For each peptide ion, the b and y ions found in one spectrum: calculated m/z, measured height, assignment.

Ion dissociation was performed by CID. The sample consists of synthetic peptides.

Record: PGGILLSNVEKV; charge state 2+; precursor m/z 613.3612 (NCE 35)
mz=212.103 | i=0.17 | label=b3
mz=246.181 | i=0.12 | label=y2
mz=325.187 | i=0.48 | label=b4
mz=338.187 | i=0.01 | label=y6(2+)
mz=375.224 | i=0.11 | label=y3
mz=438.271 | i=0.51 | label=b5
mz=451.271 | i=0.02 | label=y8(2+)
mz=474.292 | i=0.07 | label=y4
mz=536.324 | i=0.01 | label=y10(2+)
mz=551.355 | i=0.69 | label=b6
mz=554.822 | i=0.56 | label=b11(2+)
mz=588.335 | i=0.18 | label=y5
mz=638.387 | i=0.08 | label=b7
mz=675.367 | i=0.81 | label=y6
mz=752.430 | i=0.08 | label=b8
mz=788.451 | i=0.78 | label=y7
mz=851.499 | i=0.26 | label=b9
mz=901.535 | i=1.00 | label=y8
mz=980.541 | i=0.61 | label=b10
mz=1014.619 | i=0.04 | label=y9
mz=1071.641 | i=0.14 | label=y10
mz=1108.636 | i=0.07 | label=b11
mz=1128.662 | i=0.14 | label=y11

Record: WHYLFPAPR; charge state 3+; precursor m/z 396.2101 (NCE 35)
mz=136.589 | i=0.01 | label=y2(2+)
mz=172.108 | i=0.01 | label=y3(2+)
mz=175.119 | i=0.01 | label=y1
mz=220.634 | i=0.57 | label=y4(2+)
mz=244.108 | i=0.01 | label=b3(2+)
mz=272.172 | i=0.12 | label=y2
mz=294.169 | i=0.03 | label=y5(2+)
mz=300.650 | i=0.01 | label=b4(2+)
mz=324.146 | i=0.01 | label=b2
mz=343.209 | i=0.07 | label=y3
mz=374.184 | i=1.00 | label=b5(2+)
mz=422.711 | i=0.07 | label=b6(2+)
mz=440.262 | i=0.82 | label=y4
mz=458.229 | i=0.11 | label=b7(2+)
mz=487.209 | i=0.02 | label=b3
mz=506.756 | i=0.01 | label=b8(2+)
mz=587.330 | i=0.01 | label=y5
mz=600.293 | i=0.07 | label=b4
mz=747.361 | i=0.23 | label=b5
mz=915.451 | i=0.01 | label=b7

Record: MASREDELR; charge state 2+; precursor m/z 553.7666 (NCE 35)
mz=175.119 | i=0.18 | label=y1
mz=203.085 | i=0.03 | label=b2
mz=266.640 | i=0.01 | label=y4(2+)
mz=288.134 | i=0.45 | label=b5(2+)
mz=288.203 | i=0.45 | label=y2
mz=290.117 | i=0.02 | label=b3
mz=331.161 | i=0.01 | label=y5(2+)
mz=409.212 | i=0.04 | label=y6(2+)
mz=410.169 | i=0.02 | label=b7(2+)
mz=417.246 | i=0.73 | label=y3
mz=446.218 | i=0.09 | label=b4
mz=452.728 | i=0.09 | label=y7(2+)
mz=466.711 | i=0.03 | label=b8(2+)
mz=488.246 | i=0.08 | label=y8(2+)
mz=532.273 | i=0.50 | label=y4
mz=575.261 | i=0.07 | label=b5
mz=661.315 | i=0.18 | label=y5
mz=690.288 | i=1.00 | label=b6
mz=817.416 | i=0.01 | label=y6
mz=819.330 | i=0.65 | label=b7
mz=904.448 | i=0.05 | label=y7
mz=932.414 | i=0.33 | label=b8
mz=975.485 | i=0.01 | label=y8

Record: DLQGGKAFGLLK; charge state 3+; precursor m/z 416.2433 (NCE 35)
mz=147.113 | i=0.01 | label=y1
mz=187.144 | i=0.01 | label=y3(2+)
mz=229.118 | i=0.20 | label=b2
mz=260.197 | i=0.01 | label=y2
mz=289.189 | i=0.02 | label=y5(2+)
mz=300.161 | i=0.01 | label=b6(2+)
mz=324.708 | i=0.01 | label=y6(2+)
mz=335.680 | i=0.01 | label=b7(2+)
mz=357.177 | i=0.06 | label=b3
mz=373.281 | i=0.01 | label=y3
mz=388.755 | i=0.03 | label=y7(2+)
mz=417.266 | i=0.01 | label=y8(2+)
mz=430.302 | i=0.05 | label=y4
mz=437.725 | i=0.01 | label=b9(2+)
mz=445.777 | i=0.95 | label=y9(2+)
mz=471.220 | i=0.01 | label=b5
mz=494.267 | i=0.01 | label=b10(2+)
mz=509.806 | i=1.00 | label=y10(2+)
mz=550.809 | i=0.03 | label=b11(2+)
mz=566.348 | i=0.02 | label=y11(2+)
mz=577.371 | i=0.02 | label=y5
mz=599.315 | i=0.01 | label=b6
mz=648.408 | i=0.02 | label=y6
mz=670.352 | i=0.01 | label=b7
mz=776.503 | i=0.01 | label=y7
mz=817.420 | i=0.01 | label=b8
mz=833.524 | i=0.01 | label=y8
mz=874.442 | i=0.01 | label=b9
mz=890.546 | i=0.01 | label=y9
mz=987.526 | i=0.01 | label=b10

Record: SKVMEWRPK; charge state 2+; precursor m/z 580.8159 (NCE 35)
mz=216.134 | i=0.23 | label=b2
mz=244.166 | i=0.09 | label=y2
mz=288.147 | i=0.01 | label=b5(2+)
mz=315.203 | i=0.22 | label=b3
mz=358.198 | i=0.01 | label=y5(2+)
mz=381.186 | i=0.01 | label=b6(2+)
mz=400.267 | i=0.12 | label=y3
mz=423.718 | i=0.02 | label=y6(2+)
mz=446.243 | i=0.14 | label=b4
mz=459.237 | i=0.08 | label=b7(2+)
mz=473.252 | i=0.26 | label=y7(2+)
mz=507.763 | i=0.03 | label=b8(2+)
mz=537.300 | i=0.12 | label=y8(2+)
mz=575.286 | i=0.07 | label=b5
mz=586.346 | i=0.27 | label=y4
mz=715.389 | i=0.40 | label=y5
mz=761.365 | i=0.07 | label=b6
mz=846.429 | i=1.00 | label=y6
mz=917.466 | i=0.29 | label=b7
mz=945.497 | i=0.83 | label=y7
mz=1014.519 | i=0.02 | label=b8
mz=1073.592 | i=0.01 | label=y8

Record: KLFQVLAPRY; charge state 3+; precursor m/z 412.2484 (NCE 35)
mz=182.081 | i=0.04 | label=y1
mz=195.131 | i=0.01 | label=b3(2+)
mz=218.121 | i=0.09 | label=y3(2+)
mz=242.186 | i=0.01 | label=b2
mz=253.640 | i=0.09 | label=y4(2+)
mz=259.160 | i=0.03 | label=b4(2+)
mz=308.694 | i=0.13 | label=b5(2+)
mz=310.182 | i=0.18 | label=y5(2+)
mz=338.182 | i=0.01 | label=y2
mz=359.716 | i=0.03 | label=y6(2+)
mz=365.237 | i=0.51 | label=b6(2+)
mz=389.255 | i=0.02 | label=b3
mz=400.755 | i=1.00 | label=b7(2+)
mz=435.235 | i=0.84 | label=y3
mz=449.281 | i=0.01 | label=b8(2+)
mz=497.279 | i=0.01 | label=y8(2+)
mz=506.272 | i=0.73 | label=y4
mz=517.313 | i=0.17 | label=b4
mz=527.332 | i=0.05 | label=b9(2+)
mz=553.821 | i=0.01 | label=y9(2+)
mz=616.382 | i=0.44 | label=b5
mz=619.356 | i=0.23 | label=y5
mz=718.425 | i=0.01 | label=y6
mz=729.466 | i=0.10 | label=b6
mz=800.503 | i=0.02 | label=b7
mz=846.483 | i=0.01 | label=y7

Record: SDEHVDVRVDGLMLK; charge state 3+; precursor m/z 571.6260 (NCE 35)
mz=196.122 | i=0.01 | label=y3(2+)
mz=203.066 | i=0.01 | label=b2
mz=235.088 | i=0.01 | label=b4(2+)
mz=252.664 | i=0.01 | label=y4(2+)
mz=260.197 | i=0.02 | label=y2
mz=281.175 | i=0.01 | label=y5(2+)
mz=332.109 | i=0.01 | label=b3
mz=342.135 | i=0.01 | label=b6(2+)
mz=388.223 | i=0.01 | label=y7(2+)
mz=391.237 | i=0.01 | label=y3
mz=466.273 | i=0.01 | label=y8(2+)
mz=469.168 | i=0.04 | label=b4
mz=504.321 | i=0.14 | label=y4
mz=515.807 | i=1.00 | label=y9(2+)
mz=519.254 | i=0.01 | label=b9(2+)
mz=561.343 | i=0.04 | label=y5
mz=568.236 | i=0.01 | label=b5
mz=573.321 | i=0.01 | label=y10(2+)
mz=605.278 | i=0.01 | label=b11(2+)
mz=622.855 | i=0.05 | label=y11(2+)
mz=661.820 | i=0.05 | label=b12(2+)
mz=676.370 | i=0.01 | label=y6
mz=683.263 | i=0.63 | label=b6
mz=691.385 | i=0.08 | label=y12(2+)
mz=755.906 | i=0.06 | label=y13(2+)
mz=775.438 | i=0.03 | label=y7
mz=782.332 | i=0.01 | label=b7
mz=783.883 | i=0.03 | label=b14(2+)
mz=813.419 | i=0.01 | label=y14(2+)
mz=931.539 | i=0.01 | label=y8
mz=938.433 | i=0.01 | label=b8
mz=1030.608 | i=0.01 | label=y9
mz=1037.501 | i=0.01 | label=b9
mz=1145.635 | i=0.01 | label=y10
mz=1152.528 | i=0.01 | label=b10
mz=1209.549 | i=0.01 | label=b11
mz=1322.634 | i=0.01 | label=b12
mz=1453.674 | i=0.01 | label=b13

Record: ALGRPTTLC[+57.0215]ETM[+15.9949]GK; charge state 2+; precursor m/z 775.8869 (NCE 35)
mz=242.150 | i=0.04 | label=b3
mz=349.203 | i=0.05 | label=b7(2+)
mz=351.170 | i=0.19 | label=y3
mz=398.251 | i=0.45 | label=b4
mz=452.217 | i=0.40 | label=y4
mz=478.215 | i=0.07 | label=y8(2+)
mz=485.761 | i=0.07 | label=b9(2+)
mz=495.304 | i=0.06 | label=b5
mz=528.739 | i=0.01 | label=y9(2+)
mz=550.282 | i=0.06 | label=b10(2+)
mz=577.265 | i=0.04 | label=y10(2+)
mz=581.260 | i=0.14 | label=y5
mz=596.352 | i=0.17 | label=b6
mz=600.806 | i=0.18 | label=b11(2+)
mz=655.316 | i=0.04 | label=y11(2+)
mz=674.323 | i=0.24 | label=b12(2+)
mz=683.826 | i=0.42 | label=y12(2+)
mz=697.399 | i=0.12 | label=b7
mz=740.368 | i=0.30 | label=y13(2+)
mz=741.291 | i=0.63 | label=y6
mz=810.483 | i=0.63 | label=b8
mz=854.375 | i=0.12 | label=y7
mz=955.422 | i=0.10 | label=y8
mz=970.514 | i=0.24 | label=b9
mz=1056.470 | i=0.03 | label=y9
mz=1099.556 | i=1.00 | label=b10
mz=1153.523 | i=0.61 | label=y10
mz=1200.604 | i=0.48 | label=b11
mz=1309.624 | i=0.03 | label=y11
mz=1347.640 | i=0.32 | label=b12
mz=1366.645 | i=0.04 | label=y12
mz=1404.661 | i=0.13 | label=b13